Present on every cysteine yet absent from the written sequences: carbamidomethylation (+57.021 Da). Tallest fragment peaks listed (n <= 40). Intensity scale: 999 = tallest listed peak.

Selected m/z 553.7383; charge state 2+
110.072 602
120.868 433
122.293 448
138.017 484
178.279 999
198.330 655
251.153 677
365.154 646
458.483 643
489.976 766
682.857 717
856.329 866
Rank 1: HLDENYCR
Posterior probability: 60%
Observed mass: 1105.462 Da
Identified fragments:
| m/z | ion |
|---|---|
| 856.329 | y6 |
| 251.153 | b2 |
| 110.072 | imm(H) |

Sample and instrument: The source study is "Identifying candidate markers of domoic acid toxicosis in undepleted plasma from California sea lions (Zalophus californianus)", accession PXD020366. This sample is of Zalophus californianus origin. The sample: material: plasma, undepleted. The proteins had been digested by trypsin. Spectra were acquired on Orbitrap Fusion Lumos.